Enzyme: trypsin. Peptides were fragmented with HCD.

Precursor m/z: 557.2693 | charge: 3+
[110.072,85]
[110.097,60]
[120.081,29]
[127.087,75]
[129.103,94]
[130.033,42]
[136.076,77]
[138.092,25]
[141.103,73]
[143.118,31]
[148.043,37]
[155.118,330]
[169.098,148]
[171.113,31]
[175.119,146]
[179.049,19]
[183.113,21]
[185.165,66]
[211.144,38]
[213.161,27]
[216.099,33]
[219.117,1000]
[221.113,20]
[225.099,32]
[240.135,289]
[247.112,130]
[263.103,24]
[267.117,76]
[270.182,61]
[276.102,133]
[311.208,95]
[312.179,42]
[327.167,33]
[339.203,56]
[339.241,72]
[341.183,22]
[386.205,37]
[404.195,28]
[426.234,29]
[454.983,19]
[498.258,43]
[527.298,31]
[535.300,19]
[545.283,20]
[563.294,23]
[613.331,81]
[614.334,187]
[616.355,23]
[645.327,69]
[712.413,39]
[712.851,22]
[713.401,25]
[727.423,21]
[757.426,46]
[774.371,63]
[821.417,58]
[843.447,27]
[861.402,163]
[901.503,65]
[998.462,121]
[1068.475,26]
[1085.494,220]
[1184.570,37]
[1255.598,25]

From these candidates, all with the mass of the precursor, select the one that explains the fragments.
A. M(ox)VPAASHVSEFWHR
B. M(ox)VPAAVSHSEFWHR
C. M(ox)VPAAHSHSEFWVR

M(ox)VPAAVSHSEFWHR, listed as B. A count of matched b and y ions gives 9 for A, 11 for B and 4 for C.

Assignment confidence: 0.99
Matched peaks: [(175.12, "y1 +R"), (312.18, "y2 +H"), (498.26, "y3 +W"), (645.33, "y4 +F"), (774.37, "y5 +E"), (861.40, "y6 +S"), (998.46, "y7 +H"), (1085.49, "y8 +S"), (1184.57, "y9 +V"), (1255.60, "y10 +A"), (247.11, "b2 +M(ox)V"), (1068.48, "y8-NH3"), (183.11, "b2-CH4SO"), (219.12, "a2"), (141.10, "internal-PA-CO"), (143.12, "internal-AV-CO"), (169.10, "internal-PA"), (171.11, "internal-AV"), (225.10, "internal-SH"), (240.14, "internal-PAA"), (339.20, "internal-VPAA"), (426.23, "internal-PAAVS"), (563.29, "internal-PAAVSH"), (110.07, "H immonium"), (120.08, "F immonium")]